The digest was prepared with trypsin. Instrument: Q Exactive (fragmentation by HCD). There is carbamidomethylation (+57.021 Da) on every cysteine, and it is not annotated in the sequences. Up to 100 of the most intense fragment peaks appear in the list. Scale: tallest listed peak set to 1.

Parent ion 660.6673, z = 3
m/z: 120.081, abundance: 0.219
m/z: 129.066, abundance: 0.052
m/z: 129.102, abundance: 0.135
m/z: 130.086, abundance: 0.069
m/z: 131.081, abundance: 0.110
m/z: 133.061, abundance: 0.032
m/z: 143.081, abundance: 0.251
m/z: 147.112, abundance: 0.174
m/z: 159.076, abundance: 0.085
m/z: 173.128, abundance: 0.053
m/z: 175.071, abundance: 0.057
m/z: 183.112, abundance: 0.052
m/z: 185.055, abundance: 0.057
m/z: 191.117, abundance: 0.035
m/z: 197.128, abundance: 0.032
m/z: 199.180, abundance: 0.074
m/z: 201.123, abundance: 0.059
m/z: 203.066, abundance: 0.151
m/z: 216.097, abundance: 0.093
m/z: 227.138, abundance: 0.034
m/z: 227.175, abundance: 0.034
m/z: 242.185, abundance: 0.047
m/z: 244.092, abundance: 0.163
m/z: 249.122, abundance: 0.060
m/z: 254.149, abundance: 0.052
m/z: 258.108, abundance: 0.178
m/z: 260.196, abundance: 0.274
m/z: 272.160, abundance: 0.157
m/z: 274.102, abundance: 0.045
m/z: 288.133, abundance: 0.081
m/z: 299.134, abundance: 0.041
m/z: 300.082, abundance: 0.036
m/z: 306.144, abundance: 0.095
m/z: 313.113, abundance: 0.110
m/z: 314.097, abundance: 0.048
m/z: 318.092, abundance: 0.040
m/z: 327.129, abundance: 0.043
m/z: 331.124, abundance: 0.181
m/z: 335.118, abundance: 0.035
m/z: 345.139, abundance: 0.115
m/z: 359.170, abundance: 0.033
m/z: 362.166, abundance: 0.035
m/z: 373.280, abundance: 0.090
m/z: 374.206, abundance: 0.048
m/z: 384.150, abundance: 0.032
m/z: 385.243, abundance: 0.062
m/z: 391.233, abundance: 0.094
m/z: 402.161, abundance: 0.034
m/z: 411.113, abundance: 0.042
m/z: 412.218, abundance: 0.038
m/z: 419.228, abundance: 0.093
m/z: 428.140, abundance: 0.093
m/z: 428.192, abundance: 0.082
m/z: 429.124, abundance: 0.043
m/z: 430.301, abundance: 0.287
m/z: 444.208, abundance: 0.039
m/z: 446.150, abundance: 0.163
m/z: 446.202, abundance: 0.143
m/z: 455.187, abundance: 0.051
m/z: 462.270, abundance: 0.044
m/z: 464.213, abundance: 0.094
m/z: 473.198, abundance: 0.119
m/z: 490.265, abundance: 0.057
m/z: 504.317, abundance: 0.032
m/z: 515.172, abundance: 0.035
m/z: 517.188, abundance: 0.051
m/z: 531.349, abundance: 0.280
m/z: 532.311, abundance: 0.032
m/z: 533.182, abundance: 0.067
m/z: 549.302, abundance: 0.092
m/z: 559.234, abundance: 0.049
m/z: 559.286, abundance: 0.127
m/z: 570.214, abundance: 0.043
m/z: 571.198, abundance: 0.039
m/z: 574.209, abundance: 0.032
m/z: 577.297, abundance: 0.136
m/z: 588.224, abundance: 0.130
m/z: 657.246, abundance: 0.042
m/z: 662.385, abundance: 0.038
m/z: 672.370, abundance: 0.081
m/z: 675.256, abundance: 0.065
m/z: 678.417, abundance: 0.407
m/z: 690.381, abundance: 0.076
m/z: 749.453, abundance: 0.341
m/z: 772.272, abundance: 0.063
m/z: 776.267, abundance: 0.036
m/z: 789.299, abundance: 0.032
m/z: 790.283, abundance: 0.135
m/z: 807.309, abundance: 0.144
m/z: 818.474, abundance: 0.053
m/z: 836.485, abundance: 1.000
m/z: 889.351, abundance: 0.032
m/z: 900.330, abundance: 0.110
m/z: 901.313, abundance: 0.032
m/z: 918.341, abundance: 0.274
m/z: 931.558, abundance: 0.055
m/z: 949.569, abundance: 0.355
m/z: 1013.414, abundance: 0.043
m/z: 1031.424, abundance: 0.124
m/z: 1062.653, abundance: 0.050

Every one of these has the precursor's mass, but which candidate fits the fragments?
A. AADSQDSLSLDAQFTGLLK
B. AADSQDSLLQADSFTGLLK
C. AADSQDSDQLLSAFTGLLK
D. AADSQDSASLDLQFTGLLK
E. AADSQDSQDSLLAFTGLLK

It is C, AADSQDSDQLLSAFTGLLK. Matches among the b and y ions: 12 for A, 12 for B, 19 for C, 12 for D and 15 for E.

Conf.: 0.99
Ions assigned: 120.081: imm(F), 129.102: y1-H2O, 130.086: y1-NH3, 131.081: SA-CO internal, 143.081: b2, 147.112: y1, 159.076: SA internal, 173.128: LS-CO internal, 175.071: DS-CO internal, 183.112: LS-H2O internal, 185.055: DS-H2O internal, 199.180: LL-CO internal, 201.123: LS internal, 203.066: DS internal, 216.097: SQ internal, 227.175: LL internal, 242.185: y2-H2O, 244.092: QD internal, 249.122: FT internal, 254.149: LSA-H2O internal, 258.108: b3, 260.196: y2, 272.160: LSA internal, 274.102: ADS internal, 288.133: SAF-H2O internal, 300.082: DSD-H2O internal, 306.144: SAF internal, 313.113: DSQ-H2O internal, 318.092: DSD internal, 327.129: b4-H2O, 331.124: DSQ internal, 345.139: b4, 373.280: y3, 385.243: LLSA internal, 402.161: ADSQ internal, 419.228: LSAF internal, 430.301: y4, 444.208: SDQL internal, 446.150: DSQD internal, 455.187: b5-H2O, 473.198: b5, 531.349: y5, 570.214: b6-H2O, 571.198: b6-NH3, 588.224: b6, 657.246: b7-H2O, 675.256: b7, 678.417: y6, 749.453: y7, 772.272: b8-H2O, 790.283: b8, 818.474: y8-H2O, 836.485: y8, 900.330: b9-H2O, 901.313: b9-NH3, 918.341: b9, 931.558: y9-H2O, 949.569: y9, 1013.414: b10-H2O, 1031.424: b10, 1062.653: y10